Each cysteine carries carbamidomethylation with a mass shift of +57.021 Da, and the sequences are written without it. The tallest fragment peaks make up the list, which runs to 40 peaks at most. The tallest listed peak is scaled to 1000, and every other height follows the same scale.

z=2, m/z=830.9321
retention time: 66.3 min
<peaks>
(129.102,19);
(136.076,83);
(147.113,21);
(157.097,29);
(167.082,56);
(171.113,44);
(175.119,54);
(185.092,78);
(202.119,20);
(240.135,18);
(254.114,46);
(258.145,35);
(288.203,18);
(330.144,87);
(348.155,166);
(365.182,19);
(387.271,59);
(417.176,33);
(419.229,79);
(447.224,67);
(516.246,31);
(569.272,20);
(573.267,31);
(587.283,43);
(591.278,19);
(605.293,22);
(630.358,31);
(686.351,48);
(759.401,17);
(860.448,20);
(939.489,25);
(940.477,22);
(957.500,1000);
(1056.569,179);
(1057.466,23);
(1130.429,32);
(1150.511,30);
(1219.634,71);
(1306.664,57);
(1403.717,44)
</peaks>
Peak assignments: [(175.119, "y1 +R"), (288.203, "y2 +L"), (387.271, "y3 +V"), (630.358, "y5 +QD"), (759.401, "y6 +E"), (860.448, "y7 +T"), (957.500, "y8 +P"), (1056.569, "y9 +V"), (1219.634, "y10 +Y"), (1306.664, "y11 +S"), (1403.717, "y12 +P"), (171.113, "b2 +LG"), (258.145, "b3 +S"), (605.293, "b6 +PSY"), (939.489, "y8-H2O"), (940.477, "y8-NH3"), (240.135, "b3-H2O"), (587.283, "b6-H2O"), (686.351, "b7-H2O"), (157.097, "int SP-CO"), (167.082, "int SP-H2O"), (185.092, "int SP"), (330.144, "int PSY-H2O"), (348.155, "int PSY"), (447.224, "int PSYV"), (136.076, "Y immonium")]
Possible sequences:
- LGSPSYVPTEQDVLR	99%
Theoretical neutral mass: 1659.8468 Da; Share of listed intensity explained: 85%; Bonds covered: 12 of 14; Precursor neutral mass: 1659.850 Da

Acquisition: The peptides result from digestion with trypsin. Mass spectrometer: Q Exactive.